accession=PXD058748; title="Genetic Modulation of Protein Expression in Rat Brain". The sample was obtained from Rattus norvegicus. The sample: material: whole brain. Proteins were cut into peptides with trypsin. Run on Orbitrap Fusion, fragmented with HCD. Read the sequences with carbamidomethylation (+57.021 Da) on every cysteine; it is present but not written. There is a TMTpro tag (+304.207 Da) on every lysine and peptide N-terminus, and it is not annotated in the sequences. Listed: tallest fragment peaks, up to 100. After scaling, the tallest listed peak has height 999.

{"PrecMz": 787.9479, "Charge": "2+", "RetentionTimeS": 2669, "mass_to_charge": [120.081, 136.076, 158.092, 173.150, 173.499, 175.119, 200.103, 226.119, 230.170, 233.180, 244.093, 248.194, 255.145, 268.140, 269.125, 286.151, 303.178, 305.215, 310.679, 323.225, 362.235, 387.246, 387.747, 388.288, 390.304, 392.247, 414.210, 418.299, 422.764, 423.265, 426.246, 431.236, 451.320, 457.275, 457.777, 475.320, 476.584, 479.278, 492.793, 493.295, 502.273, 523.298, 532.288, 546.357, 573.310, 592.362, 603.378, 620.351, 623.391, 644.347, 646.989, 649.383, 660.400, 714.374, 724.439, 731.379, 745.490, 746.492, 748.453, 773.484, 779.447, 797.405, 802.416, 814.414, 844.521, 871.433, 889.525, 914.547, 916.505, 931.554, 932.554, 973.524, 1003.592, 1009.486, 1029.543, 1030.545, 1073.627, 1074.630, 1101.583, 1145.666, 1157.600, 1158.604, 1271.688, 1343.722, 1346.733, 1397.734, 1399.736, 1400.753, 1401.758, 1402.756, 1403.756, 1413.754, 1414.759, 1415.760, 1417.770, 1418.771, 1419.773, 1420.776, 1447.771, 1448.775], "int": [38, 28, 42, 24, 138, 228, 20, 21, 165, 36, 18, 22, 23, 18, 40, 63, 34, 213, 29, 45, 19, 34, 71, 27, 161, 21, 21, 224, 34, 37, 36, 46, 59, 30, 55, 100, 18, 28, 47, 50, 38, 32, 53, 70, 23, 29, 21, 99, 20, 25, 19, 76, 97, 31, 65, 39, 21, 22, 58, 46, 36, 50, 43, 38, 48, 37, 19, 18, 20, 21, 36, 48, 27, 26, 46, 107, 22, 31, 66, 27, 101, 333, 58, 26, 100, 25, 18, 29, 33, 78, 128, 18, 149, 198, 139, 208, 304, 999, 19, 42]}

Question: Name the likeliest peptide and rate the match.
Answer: LGAGGLASAAAGAQR
Confidence in the match: 99%

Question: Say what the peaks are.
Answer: 175.12 -> y1, 418.30 -> b1, 305.22 -> intact tag, 390.30 -> a1, 1157.60 -> y14, 475.32 -> b2, 660.40 -> b5, 546.36 -> b3, 286.15 -> y2-NH3, 844.52 -> b7, 431.24 -> y4, 773.48 -> b6, 1029.54 -> y12, 802.42 -> y9, 158.09 -> y1-NH3, 731.38 -> y8, 502.27 -> y5, 303.18 -> y2, 644.35 -> y7, 573.31 -> y6, 1073.63 -> b10, 603.38 -> b4, 745.49 -> a6, 931.55 -> b8, 414.21 -> y4-NH3, 200.10 -> internal-AAG

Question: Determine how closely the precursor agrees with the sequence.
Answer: Compared with the calculated m/z (787.9503), the error amounts to -3.1 ppm.